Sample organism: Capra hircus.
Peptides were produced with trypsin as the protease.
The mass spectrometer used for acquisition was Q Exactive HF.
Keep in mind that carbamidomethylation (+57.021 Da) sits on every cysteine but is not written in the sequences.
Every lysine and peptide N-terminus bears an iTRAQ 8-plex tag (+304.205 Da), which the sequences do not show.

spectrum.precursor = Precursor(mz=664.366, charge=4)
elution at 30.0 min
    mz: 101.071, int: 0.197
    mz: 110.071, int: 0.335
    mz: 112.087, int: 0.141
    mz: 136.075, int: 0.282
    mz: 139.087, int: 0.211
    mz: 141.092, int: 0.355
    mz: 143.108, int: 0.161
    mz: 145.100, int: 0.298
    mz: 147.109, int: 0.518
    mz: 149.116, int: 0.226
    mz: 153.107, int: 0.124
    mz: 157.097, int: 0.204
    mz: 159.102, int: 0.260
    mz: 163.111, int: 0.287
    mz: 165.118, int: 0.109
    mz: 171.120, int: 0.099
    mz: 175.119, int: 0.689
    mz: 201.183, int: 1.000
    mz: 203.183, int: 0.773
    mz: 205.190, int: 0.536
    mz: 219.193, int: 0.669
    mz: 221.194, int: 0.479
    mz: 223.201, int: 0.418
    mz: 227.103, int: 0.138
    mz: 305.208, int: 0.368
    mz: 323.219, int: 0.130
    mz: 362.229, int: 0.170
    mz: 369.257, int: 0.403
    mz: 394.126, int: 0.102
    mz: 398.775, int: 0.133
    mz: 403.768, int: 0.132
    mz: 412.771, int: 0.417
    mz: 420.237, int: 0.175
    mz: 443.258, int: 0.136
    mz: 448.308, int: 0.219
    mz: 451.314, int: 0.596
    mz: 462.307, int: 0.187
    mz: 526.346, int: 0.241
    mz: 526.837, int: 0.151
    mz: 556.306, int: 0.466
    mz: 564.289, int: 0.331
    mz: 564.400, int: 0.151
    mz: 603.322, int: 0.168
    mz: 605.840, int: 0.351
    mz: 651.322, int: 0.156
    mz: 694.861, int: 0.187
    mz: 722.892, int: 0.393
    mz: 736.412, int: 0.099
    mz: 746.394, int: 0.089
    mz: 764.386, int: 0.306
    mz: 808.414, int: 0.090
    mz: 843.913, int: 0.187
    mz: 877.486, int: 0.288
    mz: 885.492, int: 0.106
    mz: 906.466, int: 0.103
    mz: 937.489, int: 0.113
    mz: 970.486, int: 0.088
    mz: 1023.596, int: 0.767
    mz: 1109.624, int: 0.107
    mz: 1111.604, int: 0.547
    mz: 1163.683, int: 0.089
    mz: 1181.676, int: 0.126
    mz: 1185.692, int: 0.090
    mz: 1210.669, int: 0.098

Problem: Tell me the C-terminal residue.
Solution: Arginine, R.

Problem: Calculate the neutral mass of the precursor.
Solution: 2653.435 Da, which is the difference m/z − 1.00728 multiplied by 4.

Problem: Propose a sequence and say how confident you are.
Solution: KSVQYDDVPEYKDR (99%)

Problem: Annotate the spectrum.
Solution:
- 175.119: y1
- 1111.604: y6
- 556.306: y6++
- 412.771: b2++
- 369.257: b1++
- 722.892: b7++
- 605.840: y7++
- 136.075: Y immonium
- 526.346: b4++
- 101.071: Q immonium
- 462.307: b3++
- 112.087: R-NH3 immonium
- 443.258: y4++
- 403.768: b2-H2O++
- 937.489: int. PEYKD
- 885.492: y4
- 394.126: int. YDD
- 1210.669: y7